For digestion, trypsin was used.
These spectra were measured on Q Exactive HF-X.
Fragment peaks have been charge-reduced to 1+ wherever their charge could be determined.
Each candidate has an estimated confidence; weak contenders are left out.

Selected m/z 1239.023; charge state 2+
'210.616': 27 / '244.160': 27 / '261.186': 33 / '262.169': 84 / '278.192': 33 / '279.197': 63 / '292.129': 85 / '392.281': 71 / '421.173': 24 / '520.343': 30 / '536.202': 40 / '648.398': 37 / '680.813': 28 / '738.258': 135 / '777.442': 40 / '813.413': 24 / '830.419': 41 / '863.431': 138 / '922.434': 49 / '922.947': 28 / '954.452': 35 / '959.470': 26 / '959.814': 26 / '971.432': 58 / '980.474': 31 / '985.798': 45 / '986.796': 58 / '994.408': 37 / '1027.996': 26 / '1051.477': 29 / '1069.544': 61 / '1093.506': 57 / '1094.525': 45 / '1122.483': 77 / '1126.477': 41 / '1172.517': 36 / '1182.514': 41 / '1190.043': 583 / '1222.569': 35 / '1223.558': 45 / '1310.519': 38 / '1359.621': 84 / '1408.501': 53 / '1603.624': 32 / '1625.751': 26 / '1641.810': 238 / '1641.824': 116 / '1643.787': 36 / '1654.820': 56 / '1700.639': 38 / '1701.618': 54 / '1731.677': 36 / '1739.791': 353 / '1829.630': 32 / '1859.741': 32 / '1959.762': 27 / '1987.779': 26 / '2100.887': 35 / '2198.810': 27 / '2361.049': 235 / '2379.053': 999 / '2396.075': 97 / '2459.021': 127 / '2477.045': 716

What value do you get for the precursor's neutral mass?
2476.031 Da, calculated as (m/z − 1.00728) × 2.

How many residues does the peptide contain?
It contains 19 residues.

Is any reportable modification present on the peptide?
Yes. Mods: a heavy SILAC label on R9, phosphorylation on S10 and a SILAC label on K19.

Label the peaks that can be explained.
* 279.197 = y2
* 392.281 = y3
* 520.343 = y4
* 648.398 = y5
* 777.442 = y6
* 1069.544 = y8
* 1739.791 = y13
* 971.432 = y15(2+)
* 292.129 = b2
* 421.173 = b3
* 536.202 = b4
* 738.258 = b6
* 1126.477 = b9
* 1408.501 = b11
* 261.186 = y2-18
* 262.169 = y2-17
* 1641.810 = y13-98
* 922.434 = y15-98(2+)
* 1310.519 = b11-98
* 1731.677 = b14-98
* 1859.741 = b15-98
* 1987.779 = b16-98
* 994.408 = b16-98(2+)
* 2100.887 = b17-98
* 1190.043 = prec-98(2+)
* 2477.045 = prec

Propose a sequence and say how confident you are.
YQEDSDPER[Label:13C(6)]S[Phospho]DYEEQQLQK[Label:2H(4)]
Est. probability: 0.99

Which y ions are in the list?
y2, y3, y4, y5, y6, y8, y13 and y15.

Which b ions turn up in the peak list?
b2, b3, b4, b6, b9 and b11.

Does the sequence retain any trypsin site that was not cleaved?
No.

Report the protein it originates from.
RNA demethylase ALKBH5 (ALKBH5, Q6P6C2), residues 60 to 78.